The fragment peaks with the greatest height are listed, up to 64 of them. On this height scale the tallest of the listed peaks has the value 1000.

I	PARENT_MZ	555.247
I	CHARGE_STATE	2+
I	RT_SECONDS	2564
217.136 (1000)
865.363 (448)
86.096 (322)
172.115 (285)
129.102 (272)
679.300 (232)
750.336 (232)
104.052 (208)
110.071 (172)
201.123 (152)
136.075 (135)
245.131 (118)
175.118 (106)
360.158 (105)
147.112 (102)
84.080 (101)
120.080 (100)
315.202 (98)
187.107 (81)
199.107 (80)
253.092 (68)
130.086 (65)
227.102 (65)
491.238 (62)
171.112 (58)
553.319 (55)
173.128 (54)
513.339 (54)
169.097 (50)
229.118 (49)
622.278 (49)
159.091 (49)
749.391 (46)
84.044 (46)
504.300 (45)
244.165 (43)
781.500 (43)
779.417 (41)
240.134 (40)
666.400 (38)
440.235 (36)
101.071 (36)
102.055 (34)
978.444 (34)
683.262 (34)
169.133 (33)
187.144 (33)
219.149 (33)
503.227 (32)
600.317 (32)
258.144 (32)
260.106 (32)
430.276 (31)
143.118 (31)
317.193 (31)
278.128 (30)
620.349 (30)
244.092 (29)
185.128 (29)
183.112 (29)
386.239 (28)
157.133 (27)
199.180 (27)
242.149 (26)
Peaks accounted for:
  175.118 y1
  278.128 y2
  491.238 y4
  622.278 y5
  679.300 y6
  750.336 y7
  865.363 y8
  978.444 y9
  245.131 b2
  360.158 b3
  217.136 a2
  201.123 internal ID-CO
  229.118 internal ID
  244.092 internal DAG
  260.106 internal AGM
  86.096 L/I immonium
  104.052 M immonium
Candidate sequences:
1) MIDAGMNVCR 0.99
Chemical formula: C43H76N14O14S3
Bond coverage: 8 of 9
Neutral mass: 1108.479 Da
Residues whose order the peaks leave open: N7-V8

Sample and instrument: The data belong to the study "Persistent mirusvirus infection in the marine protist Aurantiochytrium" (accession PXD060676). The sample: organism: Aurantiochytrium limacinum; strain: ATCC MYA-1381. Proteolysis: trypsin. Mass spectrometer Orbitrap Fusion Lumos, fragmentation HCD.